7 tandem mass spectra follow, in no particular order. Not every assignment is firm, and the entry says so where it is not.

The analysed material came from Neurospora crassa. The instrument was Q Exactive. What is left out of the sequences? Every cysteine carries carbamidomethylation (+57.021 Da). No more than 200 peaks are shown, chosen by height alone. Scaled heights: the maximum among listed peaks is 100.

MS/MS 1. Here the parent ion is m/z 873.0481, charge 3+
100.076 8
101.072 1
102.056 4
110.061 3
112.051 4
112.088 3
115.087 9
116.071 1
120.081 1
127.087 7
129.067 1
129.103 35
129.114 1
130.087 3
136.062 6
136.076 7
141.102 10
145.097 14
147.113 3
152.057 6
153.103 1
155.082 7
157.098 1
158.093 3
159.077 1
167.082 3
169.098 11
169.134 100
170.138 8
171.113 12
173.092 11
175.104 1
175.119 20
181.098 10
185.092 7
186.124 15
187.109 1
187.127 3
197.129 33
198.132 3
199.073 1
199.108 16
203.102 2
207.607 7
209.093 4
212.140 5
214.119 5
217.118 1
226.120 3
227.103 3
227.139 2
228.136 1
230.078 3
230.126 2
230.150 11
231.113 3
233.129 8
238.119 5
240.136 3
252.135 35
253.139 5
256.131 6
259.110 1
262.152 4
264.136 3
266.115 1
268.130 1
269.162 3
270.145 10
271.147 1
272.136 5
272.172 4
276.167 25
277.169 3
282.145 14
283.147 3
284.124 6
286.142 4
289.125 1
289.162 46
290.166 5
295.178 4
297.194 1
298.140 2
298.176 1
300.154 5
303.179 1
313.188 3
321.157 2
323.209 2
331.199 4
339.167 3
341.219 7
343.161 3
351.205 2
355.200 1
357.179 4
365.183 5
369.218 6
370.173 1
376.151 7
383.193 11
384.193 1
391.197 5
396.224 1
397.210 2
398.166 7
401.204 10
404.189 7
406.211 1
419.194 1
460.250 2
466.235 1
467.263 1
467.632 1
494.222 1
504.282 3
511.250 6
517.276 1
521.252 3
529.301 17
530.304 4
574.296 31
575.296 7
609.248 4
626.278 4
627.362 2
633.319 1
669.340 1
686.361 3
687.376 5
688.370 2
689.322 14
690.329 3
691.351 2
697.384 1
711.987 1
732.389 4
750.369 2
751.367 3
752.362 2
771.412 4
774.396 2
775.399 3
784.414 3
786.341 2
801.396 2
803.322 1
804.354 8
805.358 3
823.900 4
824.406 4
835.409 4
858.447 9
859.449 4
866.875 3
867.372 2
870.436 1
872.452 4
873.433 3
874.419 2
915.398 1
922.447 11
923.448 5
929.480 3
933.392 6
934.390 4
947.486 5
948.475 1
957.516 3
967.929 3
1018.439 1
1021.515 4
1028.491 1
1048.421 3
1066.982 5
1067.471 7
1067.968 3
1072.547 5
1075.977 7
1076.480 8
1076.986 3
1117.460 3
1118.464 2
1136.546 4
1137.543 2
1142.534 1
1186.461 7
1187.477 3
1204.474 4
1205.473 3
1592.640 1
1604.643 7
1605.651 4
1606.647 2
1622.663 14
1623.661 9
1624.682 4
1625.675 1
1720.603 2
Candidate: ATPVPTTTKPASYS(+79.97)SDEDDGIDNR - about even; alternatively ATPVPTTTKPASYSS(+79.97)DEDDGIDNR - about even; alternatively ATPVPTTTKPAS(+79.97)YSSDEDDGIDNR - less likely
The fragments leave the site open.
Peak annotations under the best match: y1 175.12; y2 289.16; y3 404.19; y4 517.28; y5 574.30; y6 689.32; y7 804.35; y8 933.39; y9 1048.42; b2 173.09; b3 270.15; b4 369.22; y1-NH3 158.09; y2-H2O 271.15; y2-NH3 272.14; y7-H2O 786.34; y11-H3PO4 1204.47; y15-H3PO4 1622.66; y20-H3PO4^2 1075.98; b2-H2O 155.08; b3-H2O 252.14; b4-H2O 351.21; a2 145.10; a4 341.22; int. PAS-H2O 238.12; int. PAS 256.13; int. PTT-H2O 282.15; int. DGI 286.14; int. KPA 297.19; int. TPV 298.18; int. PTT 300.15; int. TTK-H2O 313.19; int. TTK 331.20; int. IDN 343.16; int. PTTT 401.20; int. PASY 419.19; int. PTTTK 529.30; immonium E 102.06; immonium R-NH3 112.09; immonium R 129.11; immonium Y 136.08; b3-H2O+i 253.14; int. PTT-H2O+i 283.15; y2+i 290.17; int. PTTTK+i 530.30; y5+i 575.30; y6+i 690.33; y7+i 805.36; y8+i 934.39; y20-H3PO4^2+i 1076.48; y20-H3PO4^2+2i 1076.99; y11-H3PO4+i 1205.47; y15-H3PO4+i 1623.66; y15-H3PO4+2i 1624.68; y15-H3PO4+3i 1625.68

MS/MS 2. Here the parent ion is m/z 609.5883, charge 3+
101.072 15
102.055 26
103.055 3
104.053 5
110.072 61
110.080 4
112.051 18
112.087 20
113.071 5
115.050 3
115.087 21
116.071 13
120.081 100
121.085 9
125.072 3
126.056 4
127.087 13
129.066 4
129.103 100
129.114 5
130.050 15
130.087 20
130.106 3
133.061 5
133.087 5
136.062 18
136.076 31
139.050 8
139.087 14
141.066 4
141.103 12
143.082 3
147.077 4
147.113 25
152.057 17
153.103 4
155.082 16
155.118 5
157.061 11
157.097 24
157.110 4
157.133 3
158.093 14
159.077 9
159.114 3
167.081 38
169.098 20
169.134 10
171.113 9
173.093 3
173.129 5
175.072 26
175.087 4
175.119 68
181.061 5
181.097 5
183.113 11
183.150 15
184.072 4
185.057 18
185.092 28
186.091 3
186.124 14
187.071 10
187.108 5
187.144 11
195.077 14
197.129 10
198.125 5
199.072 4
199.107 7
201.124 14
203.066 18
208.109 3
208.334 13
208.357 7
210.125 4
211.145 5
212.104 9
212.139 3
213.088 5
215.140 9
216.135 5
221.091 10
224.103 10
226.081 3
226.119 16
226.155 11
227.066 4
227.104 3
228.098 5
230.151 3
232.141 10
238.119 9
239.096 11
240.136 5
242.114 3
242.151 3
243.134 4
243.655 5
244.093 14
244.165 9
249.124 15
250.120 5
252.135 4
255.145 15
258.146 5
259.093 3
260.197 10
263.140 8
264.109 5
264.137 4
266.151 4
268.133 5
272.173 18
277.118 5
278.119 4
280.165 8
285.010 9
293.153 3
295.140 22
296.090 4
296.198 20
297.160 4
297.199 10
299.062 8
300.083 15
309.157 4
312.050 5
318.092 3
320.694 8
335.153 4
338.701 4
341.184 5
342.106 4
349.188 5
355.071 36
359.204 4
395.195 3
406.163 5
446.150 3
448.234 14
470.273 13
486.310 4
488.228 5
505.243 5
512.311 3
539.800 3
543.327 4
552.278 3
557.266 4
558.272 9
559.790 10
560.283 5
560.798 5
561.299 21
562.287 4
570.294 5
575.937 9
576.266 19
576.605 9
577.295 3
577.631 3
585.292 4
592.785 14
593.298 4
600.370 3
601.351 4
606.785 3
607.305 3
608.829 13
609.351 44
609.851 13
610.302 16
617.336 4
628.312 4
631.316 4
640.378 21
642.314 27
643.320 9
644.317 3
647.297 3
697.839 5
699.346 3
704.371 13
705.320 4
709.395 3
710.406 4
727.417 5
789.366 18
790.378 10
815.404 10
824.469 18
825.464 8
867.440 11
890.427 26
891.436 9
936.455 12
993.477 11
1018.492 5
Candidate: DSDQVS(+79.97)PQTFGHLCR - almost certain
Chemical formula: C72H112N23O29PS
Monoisotopic mass: 1825.7455 Da
Residues whose order the peaks leave open: D1-S2, V5-S6
Peak annotations: y1 175.12; y2 335.15; y3 448.23; y4 585.29; y4^2 293.15; y5 642.31; y6^2 395.20; y7 890.43; y8 1018.49; y9^2 558.27; b2 203.07; b3 318.09; b4 446.15; y1-H2O 157.11; y1-NH3 158.09; y10-H3PO4^2 592.79; b2-H2O 185.06; b3-H2O 300.08; a2 175.07; immonium Q 101.07; immonium H 110.07; immonium R-NH3 112.09; immonium F 120.08; immonium R 129.11; immonium F+i 121.09; y5+i 643.32; y5+2i 644.32; y7+i 891.44

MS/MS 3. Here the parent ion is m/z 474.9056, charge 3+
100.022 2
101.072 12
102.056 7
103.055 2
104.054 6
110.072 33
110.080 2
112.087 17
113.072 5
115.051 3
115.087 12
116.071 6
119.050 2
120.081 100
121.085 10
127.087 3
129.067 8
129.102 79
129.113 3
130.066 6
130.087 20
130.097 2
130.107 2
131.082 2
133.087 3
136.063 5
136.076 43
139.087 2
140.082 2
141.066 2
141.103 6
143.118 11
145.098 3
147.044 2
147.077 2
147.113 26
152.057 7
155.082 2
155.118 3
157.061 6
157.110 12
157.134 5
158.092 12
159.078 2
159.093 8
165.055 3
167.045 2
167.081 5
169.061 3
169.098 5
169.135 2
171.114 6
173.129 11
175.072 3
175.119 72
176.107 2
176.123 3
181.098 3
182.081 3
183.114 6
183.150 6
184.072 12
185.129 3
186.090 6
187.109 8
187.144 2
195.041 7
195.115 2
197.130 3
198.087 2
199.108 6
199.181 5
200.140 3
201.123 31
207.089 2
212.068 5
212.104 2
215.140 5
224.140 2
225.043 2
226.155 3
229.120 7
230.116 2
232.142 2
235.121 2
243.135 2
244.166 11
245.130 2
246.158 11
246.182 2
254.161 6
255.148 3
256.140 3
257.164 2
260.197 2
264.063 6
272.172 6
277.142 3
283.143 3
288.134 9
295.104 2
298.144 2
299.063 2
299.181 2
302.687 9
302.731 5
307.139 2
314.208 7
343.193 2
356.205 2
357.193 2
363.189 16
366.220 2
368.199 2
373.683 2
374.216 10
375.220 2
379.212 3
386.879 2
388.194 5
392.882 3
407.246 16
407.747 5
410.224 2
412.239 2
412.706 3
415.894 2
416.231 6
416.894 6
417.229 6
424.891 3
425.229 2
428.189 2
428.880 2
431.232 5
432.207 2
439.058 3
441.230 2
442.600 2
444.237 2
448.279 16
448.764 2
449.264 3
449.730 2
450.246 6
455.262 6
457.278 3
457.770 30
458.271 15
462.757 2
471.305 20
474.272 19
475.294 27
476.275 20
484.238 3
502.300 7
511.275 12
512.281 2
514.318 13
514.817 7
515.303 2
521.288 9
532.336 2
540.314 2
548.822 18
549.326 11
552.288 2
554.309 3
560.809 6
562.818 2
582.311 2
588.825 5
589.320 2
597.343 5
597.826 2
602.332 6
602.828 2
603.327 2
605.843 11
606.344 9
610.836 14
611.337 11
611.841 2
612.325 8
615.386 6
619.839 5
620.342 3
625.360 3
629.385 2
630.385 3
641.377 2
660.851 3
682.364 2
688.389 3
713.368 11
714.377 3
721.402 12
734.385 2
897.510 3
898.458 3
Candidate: NNS(+79.97)LTWRPAKR - almost certain
Chemical formula: C58H96N21O19P
Monoisotopic mass: 1421.6929 Da
Residues whose order the peaks leave open: N1-S3, P8-K10
Peak annotations: y1 175.12; y4 471.31; y5^2 314.21; y6^2 407.25; y7^2 457.77; y8^2 514.32; y1-H2O 157.11; y1-NH3 158.09; y7-NH3 897.51; y7-H2O^2 448.76; y9-H3PO4^2 548.82; y10-H3PO4^2 605.84; b2-NH3 212.07; int. TWR 444.24; int. WRPA 511.28; immonium R-NH3 112.09; immonium R 129.11; immonium W 159.09; y1+i 176.12; y6^2+i 407.75; y7-H2O^2+i 449.26; y7^2+i 458.27; int. WRPA+i 512.28; y8^2+i 514.82; y9-H3PO4^2+i 549.33; y10-H3PO4^2+i 606.34

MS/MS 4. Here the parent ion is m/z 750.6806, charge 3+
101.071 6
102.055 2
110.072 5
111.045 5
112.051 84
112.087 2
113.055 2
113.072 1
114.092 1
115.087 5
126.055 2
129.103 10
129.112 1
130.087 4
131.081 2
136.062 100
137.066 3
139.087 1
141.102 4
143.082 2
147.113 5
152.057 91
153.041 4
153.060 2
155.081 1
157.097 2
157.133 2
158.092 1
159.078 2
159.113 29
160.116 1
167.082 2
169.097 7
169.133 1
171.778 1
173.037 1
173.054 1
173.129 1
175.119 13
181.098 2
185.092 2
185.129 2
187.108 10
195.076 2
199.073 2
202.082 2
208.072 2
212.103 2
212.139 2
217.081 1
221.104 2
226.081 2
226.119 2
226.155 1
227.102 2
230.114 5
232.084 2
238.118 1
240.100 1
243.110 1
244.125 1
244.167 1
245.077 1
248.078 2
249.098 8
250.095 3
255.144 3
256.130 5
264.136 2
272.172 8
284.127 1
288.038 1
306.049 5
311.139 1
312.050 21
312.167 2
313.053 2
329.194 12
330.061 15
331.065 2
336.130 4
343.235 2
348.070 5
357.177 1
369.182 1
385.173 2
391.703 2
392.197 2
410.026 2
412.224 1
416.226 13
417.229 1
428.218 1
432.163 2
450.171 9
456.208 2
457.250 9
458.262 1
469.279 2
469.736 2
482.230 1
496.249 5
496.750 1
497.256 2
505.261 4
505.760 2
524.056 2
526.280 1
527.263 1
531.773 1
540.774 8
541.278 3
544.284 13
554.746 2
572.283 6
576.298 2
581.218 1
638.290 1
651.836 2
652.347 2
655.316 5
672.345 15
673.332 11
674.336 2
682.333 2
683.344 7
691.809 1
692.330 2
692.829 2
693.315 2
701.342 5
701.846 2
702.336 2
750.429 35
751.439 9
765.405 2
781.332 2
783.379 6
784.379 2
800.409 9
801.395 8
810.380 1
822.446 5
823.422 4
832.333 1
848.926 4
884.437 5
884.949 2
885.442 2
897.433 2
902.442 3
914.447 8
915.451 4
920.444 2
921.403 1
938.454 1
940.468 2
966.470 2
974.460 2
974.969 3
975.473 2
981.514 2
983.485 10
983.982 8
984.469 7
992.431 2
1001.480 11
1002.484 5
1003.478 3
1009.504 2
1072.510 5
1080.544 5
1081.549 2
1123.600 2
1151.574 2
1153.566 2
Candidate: SVS(+79.97)EAARPASAAASNQQQSGPR - highly likely; alternatively S(+79.97)VSEAARPASAAASNQQQSGPR - less likely
The fragments leave the site open.
Chemical formula: C86H145N32O37P
Monoisotopic mass: 2249.0186 Da
Residues whose order the peaks leave open: S1-V2, S3-A5, A6-R7, P8-A11
Peak annotations under the best match: y1 175.12; y2 272.17; y3 329.19; y4 416.23; y5 544.28; y6 672.35; y7 800.41; y8 914.45; y9 1001.48; y10 1072.51; y11^2 572.28; y17^2 848.93; b2 187.11; b7 781.33; y1-NH3 158.09; y2-NH3 255.14; y3-NH3 312.17; y5-H2O 526.28; y5-NH3^2 264.14; y6-NH3 655.32; y7-NH3 783.38; y7-H2O^2 391.70; y7-NH3^2 392.20; b2-H2O 169.10; b3-H3PO4 256.13; b4-H3PO4 385.17; b5-H3PO4 456.21; b7-H3PO4 683.34; b10-H3PO4^2 469.74; b11-H3PO4 1009.50; b11-H3PO4^2 505.26; b12-H3PO4 1080.54; b12-H3PO4^2 540.77; b13-H3PO4 1151.57; b13-H3PO4^2 576.30; a2 159.11; int. ASA-H2O 212.10; int. ASA 230.11; immonium Q 101.07; immonium E 102.06; immonium R-NH3 112.09; immonium R 129.11; a2+i 160.12; y4+i 417.23; b11-H3PO4^2+i 505.76; b12-H3PO4^2+i 541.28; y7-NH3+i 784.38; y8+i 915.45; y9+i 1002.48; y9+2i 1003.48; b12-H3PO4+i 1081.55

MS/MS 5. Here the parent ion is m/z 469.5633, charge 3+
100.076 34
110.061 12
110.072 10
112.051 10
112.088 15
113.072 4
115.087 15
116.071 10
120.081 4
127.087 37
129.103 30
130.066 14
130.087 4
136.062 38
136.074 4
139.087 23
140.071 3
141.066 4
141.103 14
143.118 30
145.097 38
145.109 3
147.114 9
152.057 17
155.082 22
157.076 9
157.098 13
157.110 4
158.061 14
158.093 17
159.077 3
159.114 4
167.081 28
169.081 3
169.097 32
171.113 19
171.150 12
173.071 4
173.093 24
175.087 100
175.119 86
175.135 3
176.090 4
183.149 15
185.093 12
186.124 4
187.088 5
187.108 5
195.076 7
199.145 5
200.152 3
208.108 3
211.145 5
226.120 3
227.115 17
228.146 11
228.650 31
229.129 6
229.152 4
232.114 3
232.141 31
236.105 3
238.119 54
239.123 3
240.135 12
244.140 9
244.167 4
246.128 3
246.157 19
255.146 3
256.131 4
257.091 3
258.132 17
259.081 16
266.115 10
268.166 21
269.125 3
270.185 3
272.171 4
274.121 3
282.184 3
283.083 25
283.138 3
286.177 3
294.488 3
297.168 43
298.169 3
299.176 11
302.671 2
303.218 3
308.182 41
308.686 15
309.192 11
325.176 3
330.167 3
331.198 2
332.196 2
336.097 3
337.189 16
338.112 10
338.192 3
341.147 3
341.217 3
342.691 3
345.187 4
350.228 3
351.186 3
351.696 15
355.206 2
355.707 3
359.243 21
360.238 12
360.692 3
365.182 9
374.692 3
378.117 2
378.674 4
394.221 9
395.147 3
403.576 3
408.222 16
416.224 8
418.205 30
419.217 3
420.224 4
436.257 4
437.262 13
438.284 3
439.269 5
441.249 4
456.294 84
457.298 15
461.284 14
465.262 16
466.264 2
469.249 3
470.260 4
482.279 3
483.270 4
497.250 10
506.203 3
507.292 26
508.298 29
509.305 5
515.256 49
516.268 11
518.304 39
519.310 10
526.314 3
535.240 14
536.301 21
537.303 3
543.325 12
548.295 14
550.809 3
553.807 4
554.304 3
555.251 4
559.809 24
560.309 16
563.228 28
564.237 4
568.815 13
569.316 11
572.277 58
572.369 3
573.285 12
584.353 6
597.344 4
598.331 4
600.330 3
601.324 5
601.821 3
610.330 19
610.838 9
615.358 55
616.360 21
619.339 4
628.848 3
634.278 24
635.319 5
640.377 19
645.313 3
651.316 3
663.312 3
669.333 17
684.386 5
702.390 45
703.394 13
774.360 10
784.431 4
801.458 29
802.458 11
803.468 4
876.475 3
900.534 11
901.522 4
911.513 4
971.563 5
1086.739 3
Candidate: ATSRPSS(+79.97)PSPLAR - more likely than not; alternatively ATSRPS(+79.97)SPSPLAR - less likely
The fragments leave the site open.
Peak annotations under the best match: y1 175.12; y2 246.16; y3 359.24; y4 456.29; y4^2 228.65; y5 543.33; y5^2 272.17; y6 640.38; b2 173.09; b4 416.22; y1-H2O 157.11; y1-NH3 158.09; y2-H2O 228.15; y2-NH3 229.13; y4-H2O 438.28; y4-NH3 439.27; y7-H3PO4^2 355.21; y11-H3PO4^2 568.82; y12-H3PO4^2 619.34; b2-H2O 155.08; b7-H3PO4 669.33; a2 145.10; int. PLA 282.18; int. TSR 345.19; int. PSPLA 466.26; immonium R-NH3 112.09; y4^2+i 229.15; y4+i 457.30; y11-H3PO4^2+i 569.32

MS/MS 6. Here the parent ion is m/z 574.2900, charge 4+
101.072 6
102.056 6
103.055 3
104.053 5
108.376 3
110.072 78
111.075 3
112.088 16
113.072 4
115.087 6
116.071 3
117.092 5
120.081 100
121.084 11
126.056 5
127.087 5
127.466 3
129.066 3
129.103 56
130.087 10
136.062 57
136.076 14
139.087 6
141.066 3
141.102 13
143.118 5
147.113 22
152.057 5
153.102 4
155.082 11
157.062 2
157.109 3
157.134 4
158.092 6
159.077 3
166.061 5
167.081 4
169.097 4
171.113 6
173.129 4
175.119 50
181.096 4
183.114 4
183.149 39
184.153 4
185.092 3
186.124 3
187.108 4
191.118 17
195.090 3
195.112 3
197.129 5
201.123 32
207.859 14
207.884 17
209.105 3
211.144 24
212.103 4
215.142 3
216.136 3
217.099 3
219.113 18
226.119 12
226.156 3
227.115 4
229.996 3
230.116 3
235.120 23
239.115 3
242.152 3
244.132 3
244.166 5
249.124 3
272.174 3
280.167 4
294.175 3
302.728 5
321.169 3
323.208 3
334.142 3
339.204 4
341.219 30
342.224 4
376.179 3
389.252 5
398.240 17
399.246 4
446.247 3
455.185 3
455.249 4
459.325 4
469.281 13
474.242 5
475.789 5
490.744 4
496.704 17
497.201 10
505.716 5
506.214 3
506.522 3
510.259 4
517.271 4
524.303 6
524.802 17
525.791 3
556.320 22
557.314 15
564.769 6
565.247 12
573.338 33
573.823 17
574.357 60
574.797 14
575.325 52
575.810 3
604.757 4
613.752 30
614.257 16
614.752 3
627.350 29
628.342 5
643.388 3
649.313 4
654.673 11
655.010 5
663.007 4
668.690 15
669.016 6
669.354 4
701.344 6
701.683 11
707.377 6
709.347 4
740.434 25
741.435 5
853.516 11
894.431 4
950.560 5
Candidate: not identified

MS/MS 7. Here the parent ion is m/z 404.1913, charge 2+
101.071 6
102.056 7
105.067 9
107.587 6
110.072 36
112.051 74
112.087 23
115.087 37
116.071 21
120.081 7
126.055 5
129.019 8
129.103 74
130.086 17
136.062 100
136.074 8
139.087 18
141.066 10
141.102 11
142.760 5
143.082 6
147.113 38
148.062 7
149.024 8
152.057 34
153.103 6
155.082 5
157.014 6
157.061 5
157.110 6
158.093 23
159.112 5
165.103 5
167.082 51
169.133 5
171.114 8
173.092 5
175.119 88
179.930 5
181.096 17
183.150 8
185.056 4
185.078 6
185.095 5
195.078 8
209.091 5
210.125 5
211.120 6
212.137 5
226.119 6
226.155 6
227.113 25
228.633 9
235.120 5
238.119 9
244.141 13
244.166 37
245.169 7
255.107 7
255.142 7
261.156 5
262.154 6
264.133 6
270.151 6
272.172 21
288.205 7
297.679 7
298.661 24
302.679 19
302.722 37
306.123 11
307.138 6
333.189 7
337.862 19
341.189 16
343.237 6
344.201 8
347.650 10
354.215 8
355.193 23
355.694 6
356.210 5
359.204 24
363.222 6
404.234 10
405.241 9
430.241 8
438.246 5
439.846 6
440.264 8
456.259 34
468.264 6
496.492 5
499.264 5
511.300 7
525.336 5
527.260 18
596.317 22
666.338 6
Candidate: LGT(+79.97)PPSR - almost certain
Chemical formula: C31H55N10O13P
Monoisotopic mass: 806.3688 Da
Residues whose order the peaks leave open: none
Peak annotations: y1 175.12; y2 262.15; y3 359.20; y4 456.26; y4^2 228.63; y6^2 347.65; b2 171.11; y1-H2O 157.11; y1-NH3 158.09; y2-H2O 244.14; y3-H2O 341.19; y4-H2O 438.25; y5-H3PO4^2 270.15; y6-H3PO4 596.32; y6-H3PO4^2 298.66; b2-H2O 153.10; immonium R-NH3 112.09